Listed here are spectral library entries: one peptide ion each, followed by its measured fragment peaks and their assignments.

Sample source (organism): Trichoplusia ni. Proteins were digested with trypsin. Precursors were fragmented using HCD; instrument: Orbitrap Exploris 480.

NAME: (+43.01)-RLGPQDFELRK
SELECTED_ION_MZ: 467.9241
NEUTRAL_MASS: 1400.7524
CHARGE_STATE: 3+
120.081, 72% [imm F] | 127.050, 9% | 129.102, 31% [y1-18] | 130.086, 21% [y1-17]
131.082, 32% | 136.076, 35% | 145.061, 12% | 147.113, 22% [y1]
159.076, 19% | 173.056, 4% | 195.113, 5% | 200.114, 14% [b1]
234.140, 6% [b4^2] | 263.103, 6% [DF internal] | 264.169, 5% [y4-18^2] | 288.202, 11%
291.098, 5% | 303.215, 4% [y2] | 313.199, 9% [b2] | 324.119, 9%
327.214, 5% | 333.176, 7% | 341.145, 6% [PQD internal] | 345.104, 6%
346.707, 24% [y5^2] | 370.220, 100% [b3] | 389.218, 10% | 404.225, 6% [y6^2]
416.298, 31% [y3] | 416.728, 5% | 417.247, 7% | 429.726, 5%
453.591, 5% | 462.162, 6% | 462.584, 5% | 480.171, 8%
484.300, 26% | 486.269, 5% | 499.261, 7% | 508.170, 5%
527.330, 7% [y4-18] | 536.624, 6% | 537.291, 6% | 545.340, 37% [y4]
564.313, 10% | 595.332, 11% [b5] | 607.330, 5% | 621.343, 5%
625.357, 5% | 625.852, 6% | 628.338, 7% [b10^2] | 644.348, 5%
667.352, 7% | 679.342, 7% | 689.877, 8% | 692.410, 34% [y5]
693.332, 20% [b6-17] | 710.357, 35% [b6] | 725.397, 18% | 736.413, 5%
804.443, 5% | 807.439, 40% [y6] | 918.469, 16% [y7-17] | 935.499, 6% [y7]
END
Conf.: high